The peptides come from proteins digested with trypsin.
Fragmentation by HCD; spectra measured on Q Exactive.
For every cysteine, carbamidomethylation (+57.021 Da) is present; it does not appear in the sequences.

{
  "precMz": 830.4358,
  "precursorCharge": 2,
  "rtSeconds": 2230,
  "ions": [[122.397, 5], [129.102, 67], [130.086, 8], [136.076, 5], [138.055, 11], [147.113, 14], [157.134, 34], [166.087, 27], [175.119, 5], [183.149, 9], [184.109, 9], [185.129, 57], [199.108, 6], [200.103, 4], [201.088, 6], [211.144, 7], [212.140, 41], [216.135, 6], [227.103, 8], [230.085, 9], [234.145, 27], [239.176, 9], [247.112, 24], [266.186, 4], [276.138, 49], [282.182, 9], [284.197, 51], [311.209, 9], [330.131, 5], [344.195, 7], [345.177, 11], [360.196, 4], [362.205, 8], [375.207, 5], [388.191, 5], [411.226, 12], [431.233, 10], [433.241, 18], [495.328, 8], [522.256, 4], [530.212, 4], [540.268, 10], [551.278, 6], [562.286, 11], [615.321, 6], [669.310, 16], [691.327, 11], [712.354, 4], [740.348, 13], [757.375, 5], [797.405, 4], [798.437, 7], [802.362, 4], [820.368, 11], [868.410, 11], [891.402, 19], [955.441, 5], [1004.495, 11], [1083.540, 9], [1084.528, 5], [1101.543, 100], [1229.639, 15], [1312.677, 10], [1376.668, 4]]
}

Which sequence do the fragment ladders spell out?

For the precursor at m/z 830.4358 in charge state 2+, the neutral mass is 1658.857 Da.

y series, reading in from the C-terminus, initial value water plus a proton (19.018):
y1 147.113: +128.095 = K
y2 234.145: +87.032 = S
y3 362.205: +128.060 = Q
y4 433.241: +71.036 = A
y5 562.286: +129.045 = E
y6 691.327: +129.041 = E
y7 820.368: +129.041 = E
y8 891.402: +71.034 = A
y9 1004.495: +113.093 = L/I
y10 1101.543: +97.048 = P
y11 1229.639: +128.096 = K
y12 1376.668: +147.029 = M(+15.99)
Delta (MH+ - last y): 283.20 = a gap of unknown composition

b-ion series, N-terminus onward, starting at 1.007 (a proton):
b2 185.129: +184.122 = maybe A + L/I; order not shown
b3 284.197: +99.068 = V
b4 431.233: +147.036 = M(+15.99)

That gives [184.122]VM[+15.9949]KPLAEEEAQSK; these steps do not settle the rest. Each L may be isoleucine.

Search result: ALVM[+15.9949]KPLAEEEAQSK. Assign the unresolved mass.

Gap 184.122 -> AL (184.121)
Whole peptide: calculated 1658.855 Da, measured 1658.857.

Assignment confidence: 99%
Annotation: 1101.543 = y10, 129.102 = y1-H2O, 185.129 = b2, 284.197 = b3, 276.138 = int. M[+15.9949]K, 157.134 = a2, 234.145 = y2, 247.112 = int. VM[+15.9949], 891.402 = y8, 433.241 = y4, 669.310 = int. PLAEEE, 1229.639 = y11, 147.113 = y1, 411.226 = int. PLAE, 345.177 = y3-NH3, 691.327 = y6, 562.286 = y5, 820.368 = y7, 1004.495 = y9, 540.268 = int. PLAEE, 1312.677 = y12-CH4SO, 431.233 = b4, 1083.540 = y10-H2O, 282.182 = int. PLA, 183.149 = int. PL-CO, 495.328 = b5-CH4SO, 130.086 = y1-NH3, 362.205 = y3, 344.195 = y3-H2O, 798.437 = precursor-CH4SO^2, 211.144 = int. PL, 216.135 = y2-H2O, 551.278 = y10^2, 201.088 = int. AE, 615.321 = y11^2, 375.207 = int. VM[+15.9949]K, 330.131 = int. AEE, 200.103 = int. AQ, 360.196 = int. LVM[+15.9949], 266.186 = b3-H2O, 1376.668 = y12, 802.362 = y7-H2O